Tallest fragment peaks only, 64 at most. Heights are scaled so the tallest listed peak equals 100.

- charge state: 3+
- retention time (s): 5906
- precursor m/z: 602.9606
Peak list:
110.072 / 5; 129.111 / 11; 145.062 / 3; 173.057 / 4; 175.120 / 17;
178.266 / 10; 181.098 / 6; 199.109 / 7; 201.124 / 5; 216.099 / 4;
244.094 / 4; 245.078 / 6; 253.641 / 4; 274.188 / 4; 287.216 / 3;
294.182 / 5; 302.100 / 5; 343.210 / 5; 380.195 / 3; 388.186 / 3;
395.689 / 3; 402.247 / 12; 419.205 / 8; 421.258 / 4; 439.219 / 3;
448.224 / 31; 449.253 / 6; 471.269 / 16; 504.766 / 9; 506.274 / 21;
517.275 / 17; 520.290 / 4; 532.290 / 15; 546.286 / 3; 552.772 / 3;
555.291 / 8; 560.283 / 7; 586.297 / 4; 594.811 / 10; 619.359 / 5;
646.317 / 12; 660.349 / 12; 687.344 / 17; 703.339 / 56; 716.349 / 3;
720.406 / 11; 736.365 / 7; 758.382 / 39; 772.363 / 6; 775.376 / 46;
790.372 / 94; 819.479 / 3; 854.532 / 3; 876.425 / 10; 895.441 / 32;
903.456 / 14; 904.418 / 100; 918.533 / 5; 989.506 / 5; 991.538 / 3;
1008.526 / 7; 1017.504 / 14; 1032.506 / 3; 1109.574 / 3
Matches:
1. RFDIAGDELSGEDQVR, 99%
Chemical formula: C75H119N23O29
Bond coverage: 12 of 15
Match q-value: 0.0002
From protein: Hypothetical conserved protein (RHE_CH02553, Q2K759)
Species: Rhizobium etli
Residues whose order the peaks leave open: R1-D3, A5-G6
Peak annotations: 145.06 = int SG, 173.06 = int GD, 175.12 = y1, 201.12 = int LS, 216.10 = int DQ-CO, 244.09 = int DQ, 245.08 = int DE, 274.19 = y2, 302.10 = int GDE, 395.69 = y7^2, 402.25 = y3, 419.21 = b3, 517.28 = y4, 532.29 = b4, 552.77 = b10^2, 586.30 = b5-NH3, 646.32 = y5, 660.35 = b6, 703.34 = y6, 772.36 = y7-H2O, 775.38 = b7, 790.37 = y7, 876.43 = a8, 903.46 = y8, 904.42 = b8, 989.51 = a9, 1017.50 = b9, 1032.51 = y9

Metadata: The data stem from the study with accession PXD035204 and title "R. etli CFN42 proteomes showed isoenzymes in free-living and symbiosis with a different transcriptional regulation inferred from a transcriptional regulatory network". The material is from Rhizobium etli CFN 42. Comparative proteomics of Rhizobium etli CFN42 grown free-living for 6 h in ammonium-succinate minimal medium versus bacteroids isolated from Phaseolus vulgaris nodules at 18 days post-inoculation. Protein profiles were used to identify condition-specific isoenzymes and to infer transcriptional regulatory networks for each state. The sample: strain: CFN42; material: bacteroids from root nodules; setting: symbiosis with Phaseolus vulgaris; time: 18 days post-inoculation. The proteins were cleaved with trypsin. For these measurements the instrument was LTQ and fragmentation was done by HCD.